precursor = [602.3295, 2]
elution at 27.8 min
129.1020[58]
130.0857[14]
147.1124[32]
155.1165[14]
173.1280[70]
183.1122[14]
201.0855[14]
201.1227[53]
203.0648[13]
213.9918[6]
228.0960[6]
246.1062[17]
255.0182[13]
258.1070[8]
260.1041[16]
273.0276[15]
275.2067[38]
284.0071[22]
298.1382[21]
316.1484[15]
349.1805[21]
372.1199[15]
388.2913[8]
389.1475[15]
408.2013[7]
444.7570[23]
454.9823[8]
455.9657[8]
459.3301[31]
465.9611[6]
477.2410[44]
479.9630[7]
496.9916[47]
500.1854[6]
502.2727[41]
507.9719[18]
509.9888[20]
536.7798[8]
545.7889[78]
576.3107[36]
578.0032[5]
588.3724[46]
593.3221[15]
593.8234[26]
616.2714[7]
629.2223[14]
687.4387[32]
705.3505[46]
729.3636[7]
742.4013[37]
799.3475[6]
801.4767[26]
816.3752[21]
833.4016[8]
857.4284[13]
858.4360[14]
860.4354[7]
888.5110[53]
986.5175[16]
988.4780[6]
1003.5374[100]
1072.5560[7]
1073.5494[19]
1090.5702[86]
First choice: LSDSNVEALKK
Match probability: 0.99
Modified residues: none; Monoisotopic mass: 1202.6507 Da; Matched intensity: 65%; Source protein: Acetyl-coenzyme A thioesterase (ACOT12, Q8WYK0); Residues: 351-361; Species: Homo sapiens; Residues the ladder does not order: none
Fragment annotation: y1-H2O 129.1020 | y1-NH3 130.0857 | y1 147.1124 | a2 173.1280 | b2-H2O 183.1122 | int(EA) 201.0855 | b2 201.1227 | int(SD) 203.0648 | y2 275.2067 | b3-H2O 298.1382 | b3 316.1484 | y3 388.2913 | y8 2+ 444.7570 | y4 459.3301 | y9 2+ 502.2727 | y10-H2O 2+ 536.7798 | y10 2+ 545.7889 | y5 588.3724 | parent-H2O 2+ 593.3221 | parent-NH3 2+ 593.8234 | y6 687.4387 | b8-NH3 799.3475 | y7 801.4767 | b8 816.3752 | y8 888.5110 | y9-NH3 986.5175 | y9 1003.5374 | y10-H2O 1072.5560 | y10-NH3 1073.5494 | y10 1090.5702

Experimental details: The analysed material came from Homo sapiens. Fragmentation: HCD.